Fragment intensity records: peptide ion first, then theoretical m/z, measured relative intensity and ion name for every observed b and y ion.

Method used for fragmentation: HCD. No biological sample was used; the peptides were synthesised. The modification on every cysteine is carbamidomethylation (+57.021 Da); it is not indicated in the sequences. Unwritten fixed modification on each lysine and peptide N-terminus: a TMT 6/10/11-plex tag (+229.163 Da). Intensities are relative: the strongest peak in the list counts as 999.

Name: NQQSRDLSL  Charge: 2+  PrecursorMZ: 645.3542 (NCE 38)
132.102 70 y1
219.134 220 y2
344.213 210 b1
422.235 190 b5^2
472.272 200 b2
479.749 999 b6^2
536.291 150 b7^2
579.807 320 b8^2
600.330 340 b3
603.346 50 y5
687.362 130 b4
690.378 90 y6
818.437 100 y7
946.495 120 y8
958.490 20 b6

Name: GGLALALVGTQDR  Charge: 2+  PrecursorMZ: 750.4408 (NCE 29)
175.119 999 y1
287.192 140 b1
344.213 80 b2
418.204 30 y3
457.297 410 b3
528.334 430 b4
576.274 330 y5
641.418 430 b5
675.342 260 y6
712.456 619 b6
788.426 290 y7
825.540 619 b7
859.463 450 y8
924.608 539 b8
972.547 340 y9
981.629 70 b9
1043.584 330 y10
1082.677 60 b10
1156.668 50 y11
1213.690 130 y12
1325.763 719 b12

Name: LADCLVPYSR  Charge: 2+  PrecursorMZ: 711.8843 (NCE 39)
175.119 739 y1
262.151 150 y2
343.254 639 b1
414.291 250 b2
425.214 40 y3
505.242 659 y8^2
522.267 819 y4
529.318 999 b3
621.336 130 y5
689.349 869 b4
734.420 100 y6
802.433 819 b5
894.450 739 y7
901.501 519 b6
1009.477 130 y8
1080.514 270 y9

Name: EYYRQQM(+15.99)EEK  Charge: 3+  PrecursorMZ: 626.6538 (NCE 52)
359.213 999 b1
376.276 420 y1
421.224 220 b4^2
455.231 30 y5^2
485.253 50 b5^2
505.318 240 y2
522.276 759 b2
549.282 30 b6^2
634.361 120 y3
685.339 310 b3
687.321 50 b8^2
841.441 70 b4
969.499 20 b5
1502.678 20 b9